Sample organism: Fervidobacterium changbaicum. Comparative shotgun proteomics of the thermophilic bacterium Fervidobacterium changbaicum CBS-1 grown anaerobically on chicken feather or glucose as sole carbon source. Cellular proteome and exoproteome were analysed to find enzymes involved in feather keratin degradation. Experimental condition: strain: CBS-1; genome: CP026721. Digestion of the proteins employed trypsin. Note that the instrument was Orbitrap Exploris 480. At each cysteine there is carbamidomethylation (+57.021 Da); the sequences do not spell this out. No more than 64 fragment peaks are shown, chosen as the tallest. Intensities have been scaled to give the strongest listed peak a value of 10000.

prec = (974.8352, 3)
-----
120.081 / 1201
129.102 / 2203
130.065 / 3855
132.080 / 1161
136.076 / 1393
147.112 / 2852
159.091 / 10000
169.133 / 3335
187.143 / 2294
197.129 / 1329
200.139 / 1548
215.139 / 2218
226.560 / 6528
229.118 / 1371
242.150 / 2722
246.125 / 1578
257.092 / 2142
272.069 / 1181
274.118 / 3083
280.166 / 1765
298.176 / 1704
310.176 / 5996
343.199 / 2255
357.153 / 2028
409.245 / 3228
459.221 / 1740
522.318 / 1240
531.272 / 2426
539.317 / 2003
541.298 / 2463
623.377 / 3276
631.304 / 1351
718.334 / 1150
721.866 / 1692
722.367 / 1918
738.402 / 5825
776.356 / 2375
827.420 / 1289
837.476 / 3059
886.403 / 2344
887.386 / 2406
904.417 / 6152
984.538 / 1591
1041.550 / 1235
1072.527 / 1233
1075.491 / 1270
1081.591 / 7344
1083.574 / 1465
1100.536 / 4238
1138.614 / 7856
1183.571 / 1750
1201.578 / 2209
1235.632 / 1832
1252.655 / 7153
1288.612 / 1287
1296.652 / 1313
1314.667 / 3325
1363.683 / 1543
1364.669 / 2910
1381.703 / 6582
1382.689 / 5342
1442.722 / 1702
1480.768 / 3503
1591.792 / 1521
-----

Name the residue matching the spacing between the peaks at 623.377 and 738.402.
Difference 115.025, in line with aspartate (D) (residue mass 115.027).

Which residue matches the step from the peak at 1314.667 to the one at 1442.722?
Delta = 128.055; match: glutamine (Q) (residue mass 128.059).

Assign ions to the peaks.
120.081 Imm-F; 129.102 y1-H2O; 136.076 Imm-Y; 147.112 y1; 159.091 Imm-W; 169.133 internal PV-CO; 187.143 internal TL-CO; 197.129 internal PV; 215.139 internal TL; 229.118 internal VE; 242.150 internal LQ; 246.125 a2; 274.118 b2; 280.166 internal PVT-H2O; 298.176 internal PVT; 310.176 y2; 343.199 internal TLQ; 357.153 b3-H2O; 409.245 y3; 459.221 internal PFVD; 539.317 internal PVTLQ; 541.298 y9 2+; 623.377 y5; 721.866 b13 2+; 722.367 b13 2+ M+1; 738.402 y6; 776.356 b7; 837.476 y7; 886.403 b8-H2O; 887.386 b8-NH3; 904.417 b8; 984.538 y8; 1081.591 y9; 1100.536 b10; 1138.614 y10; 1183.571 b11-H2O; 1201.578 b11; 1235.632 y11-NH3; 1252.655 y11; 1296.652 b12-H2O; 1314.667 b12; 1363.683 y12-H2O; 1364.669 y12-NH3; 1381.703 y12; 1442.722 b13; 1480.768 y13; 1591.792 y14-NH3

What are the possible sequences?
WSTGDTKQPVTLQVENGPFVDTIVYK (confidence 99%)

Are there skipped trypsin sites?
The sequence shows 1: after K7.

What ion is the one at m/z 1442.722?
Ion: b13. m/z: 1442.722. Corresponds to the first 13 residues (WSTGDTKQPVTLQ), charge 1+.

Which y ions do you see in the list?
y1, y2, y3, y5, y6, y7, y8, y9, y10, y11, y12 and y13.

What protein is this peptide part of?
ABC transporter substrate-binding protein (CBS1_04840, A0ABX5QRL8), residues 246 to 271.